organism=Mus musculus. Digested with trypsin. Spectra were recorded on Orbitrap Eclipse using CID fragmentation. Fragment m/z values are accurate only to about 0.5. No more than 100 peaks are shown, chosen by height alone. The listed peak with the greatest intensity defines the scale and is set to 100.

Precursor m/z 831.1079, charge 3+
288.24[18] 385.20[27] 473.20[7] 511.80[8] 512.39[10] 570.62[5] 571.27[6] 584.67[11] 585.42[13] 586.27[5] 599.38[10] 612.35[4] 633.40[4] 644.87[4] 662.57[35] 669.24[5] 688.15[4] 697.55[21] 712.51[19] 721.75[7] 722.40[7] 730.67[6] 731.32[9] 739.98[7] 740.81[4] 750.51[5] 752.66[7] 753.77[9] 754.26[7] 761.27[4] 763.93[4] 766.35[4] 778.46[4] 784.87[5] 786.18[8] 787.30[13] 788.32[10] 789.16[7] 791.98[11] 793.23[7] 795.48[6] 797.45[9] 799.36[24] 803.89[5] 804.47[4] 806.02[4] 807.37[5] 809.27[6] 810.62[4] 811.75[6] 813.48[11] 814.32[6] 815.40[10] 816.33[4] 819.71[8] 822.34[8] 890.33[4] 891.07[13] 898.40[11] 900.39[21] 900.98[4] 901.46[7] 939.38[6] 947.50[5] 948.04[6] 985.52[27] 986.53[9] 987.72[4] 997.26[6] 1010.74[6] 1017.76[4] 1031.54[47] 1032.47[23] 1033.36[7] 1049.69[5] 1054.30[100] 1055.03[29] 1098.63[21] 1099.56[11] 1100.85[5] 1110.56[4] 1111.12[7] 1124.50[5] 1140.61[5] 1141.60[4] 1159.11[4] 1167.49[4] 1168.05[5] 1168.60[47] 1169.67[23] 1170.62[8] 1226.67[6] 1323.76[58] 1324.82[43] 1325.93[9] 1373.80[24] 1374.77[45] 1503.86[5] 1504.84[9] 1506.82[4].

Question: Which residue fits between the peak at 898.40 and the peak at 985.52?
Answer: The spacing of 87.12 matches serine (S), whose residue mass is 87.03.

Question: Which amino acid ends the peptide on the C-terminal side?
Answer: R = arginine.

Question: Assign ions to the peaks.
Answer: y3 +LPR 385.20; y5 +VD 599.38; y6 +I 712.51; y8 +GE 898.40; y9 +S 985.52; y10 +I 1098.63; y11 +Q 1226.67; y12 +P 1323.76; y12++ 662.57; y13++ +H 731.32; b2 +(tmt)-NE 473.20; b7 900.39; b8 +M 1031.54; b9 +H 1168.60; b9++ 584.67; b10++ +P 633.40; b11++ +Q 697.55; b12 +I 1506.82; b12++ 753.77; b13++ +S 797.45; b18++ 1054.30; b19++ +L 1110.56; b20++ +P 1159.11; a9 1140.61; b6 or y14-H2O++ 787.30; y9 13C 986.53; b8 13C 1032.47; y10 13C 1099.56; b9 13C 1169.67; y12 13C 1324.82

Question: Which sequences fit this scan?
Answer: (tmt)-NELSGGIMHPQISGEIVDLPR
Posterior probability: 0.99